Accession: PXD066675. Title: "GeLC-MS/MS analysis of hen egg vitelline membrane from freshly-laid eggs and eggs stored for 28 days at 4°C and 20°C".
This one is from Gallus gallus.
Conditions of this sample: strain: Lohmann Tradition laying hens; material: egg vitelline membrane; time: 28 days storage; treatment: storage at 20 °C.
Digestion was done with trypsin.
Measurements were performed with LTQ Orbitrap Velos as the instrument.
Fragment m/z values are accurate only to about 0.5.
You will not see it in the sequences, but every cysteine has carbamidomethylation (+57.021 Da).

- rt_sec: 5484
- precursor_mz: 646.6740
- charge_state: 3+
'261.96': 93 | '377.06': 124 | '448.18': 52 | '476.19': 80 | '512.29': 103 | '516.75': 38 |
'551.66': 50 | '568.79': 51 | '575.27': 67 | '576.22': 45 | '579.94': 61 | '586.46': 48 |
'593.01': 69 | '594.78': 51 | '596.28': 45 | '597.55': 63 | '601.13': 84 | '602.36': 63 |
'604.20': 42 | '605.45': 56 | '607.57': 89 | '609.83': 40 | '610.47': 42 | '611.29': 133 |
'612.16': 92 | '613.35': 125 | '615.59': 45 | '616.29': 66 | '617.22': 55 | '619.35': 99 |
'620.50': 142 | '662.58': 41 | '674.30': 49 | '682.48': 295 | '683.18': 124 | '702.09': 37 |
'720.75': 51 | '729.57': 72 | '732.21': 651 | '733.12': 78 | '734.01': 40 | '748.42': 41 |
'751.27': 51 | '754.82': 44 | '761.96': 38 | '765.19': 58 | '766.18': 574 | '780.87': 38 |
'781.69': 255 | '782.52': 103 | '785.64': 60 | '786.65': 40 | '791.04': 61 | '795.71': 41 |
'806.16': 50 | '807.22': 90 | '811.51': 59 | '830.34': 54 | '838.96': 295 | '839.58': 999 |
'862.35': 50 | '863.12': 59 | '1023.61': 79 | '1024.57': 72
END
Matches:
- TCDVVVKLPDM[Oxidation]ILYQK 0.99
PTMs: oxidation on M11 | Calculated mass: 1937.0002 Da | Error: -0.0 ppm | Matched intensity: 34% | Taxon: Gallus gallus | Observed mass: 1937.000 Da | Order not shown by the fragments: P9-D10, M11-K16
What each peak is:
y6 811.51
y8 +PD 1023.61
y8²⁺ 512.29
y9²⁺ +L 568.79
y11²⁺ +VK 682.48
y12²⁺ +V 732.21
y13²⁺ +V 781.69
y14²⁺ +D 838.96
y15³⁺ +C 613.35
b2 +TC 261.96
b3 +D 377.06
b4 +V 476.19
b5 +V 575.27
b6 +V 674.30